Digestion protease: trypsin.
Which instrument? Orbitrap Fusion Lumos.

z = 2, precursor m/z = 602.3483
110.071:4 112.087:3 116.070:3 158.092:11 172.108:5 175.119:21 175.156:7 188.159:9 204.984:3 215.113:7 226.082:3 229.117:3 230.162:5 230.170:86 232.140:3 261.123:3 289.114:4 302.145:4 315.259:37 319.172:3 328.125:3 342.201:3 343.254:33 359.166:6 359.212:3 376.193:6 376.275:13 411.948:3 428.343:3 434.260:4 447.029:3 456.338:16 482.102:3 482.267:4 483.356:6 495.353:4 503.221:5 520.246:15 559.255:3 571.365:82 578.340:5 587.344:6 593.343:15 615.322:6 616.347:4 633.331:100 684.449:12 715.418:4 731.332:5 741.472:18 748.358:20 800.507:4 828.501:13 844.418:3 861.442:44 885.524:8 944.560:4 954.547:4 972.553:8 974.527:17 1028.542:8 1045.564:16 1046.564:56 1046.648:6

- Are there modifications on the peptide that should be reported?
  Yes, the peptide carries a TMT 6/10/11-plex tag on the N-terminus.

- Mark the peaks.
  112.087 Imm-R-NH3, 158.092 y(1)-NH3, 175.119 y(1), 215.113 y(2)-NH3, 229.117 int(LD), 230.170 cleaved tag, 232.140 y(2), 289.114 int(GSGS), 302.145 y(3)-NH3, 315.259 a(1), 319.172 y(3), 342.201 int(LDL), 343.254 b(1), 359.166 y(4)-NH3, 376.193 y(4), 428.343 a(2), 456.338 b(2), 503.221 y(6)-NH3, 520.246 y(6), 571.365 b(3), 593.343 precursor-H2O++, 615.322 y(7)-H2O, 633.331 y(7), 684.449 b(4), 731.332 y(8)-NH3, 741.472 b(5), 748.358 y(8), 800.507 a(6), 828.501 b(6), 844.418 y(9)-NH3, 861.442 y(9), 885.524 b(7), 944.560 a(8), 954.547 b(8)-H2O, 972.553 b(8)

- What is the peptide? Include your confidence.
  (+229.16)-ILDLGSGSGR
Certainty: 99%

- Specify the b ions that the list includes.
  b1, b2, b3, b4, b5, b6, b7 and b8.

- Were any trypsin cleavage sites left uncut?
  No missed sites.

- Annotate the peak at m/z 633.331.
  At m/z 633.331: y(7), corresponding to the last 7 residues (LGSGSGR), charge 1+.

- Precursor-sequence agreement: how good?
  Expected m/z 602.3484; deviation -0.1 ppm.